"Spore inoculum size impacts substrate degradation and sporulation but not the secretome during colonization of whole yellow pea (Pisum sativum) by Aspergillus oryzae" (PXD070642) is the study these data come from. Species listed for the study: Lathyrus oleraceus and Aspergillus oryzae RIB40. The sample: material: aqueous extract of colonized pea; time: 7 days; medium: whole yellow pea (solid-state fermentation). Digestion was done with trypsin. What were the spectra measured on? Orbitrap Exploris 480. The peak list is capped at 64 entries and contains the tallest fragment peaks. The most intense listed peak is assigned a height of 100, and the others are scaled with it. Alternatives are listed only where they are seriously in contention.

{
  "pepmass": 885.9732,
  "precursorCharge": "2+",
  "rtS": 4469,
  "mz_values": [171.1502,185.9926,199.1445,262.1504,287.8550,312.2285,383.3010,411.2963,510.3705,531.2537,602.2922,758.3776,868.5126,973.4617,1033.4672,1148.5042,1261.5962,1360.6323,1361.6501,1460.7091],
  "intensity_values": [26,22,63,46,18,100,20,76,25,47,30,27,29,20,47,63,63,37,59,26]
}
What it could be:
- VVLVVIDGW(diox)GVAGPDSR - high
Modifications: dioxidation on W9
Chemical formula: C79H127N21O25
Bond coverage: 10 of 16
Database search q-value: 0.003
Residues whose order the peaks leave open: G8-W9, G10-V11, G13-D15, S16-R17
Labelled peaks:
262.15: y2
531.25: y5
602.29: y6
758.38: y8
1033.47: y10
1148.50: y11
1261.60: y12
1360.63: y13
199.14: b2
312.23: b3
411.30: b4
510.37: b5
171.15: a2
383.30: a4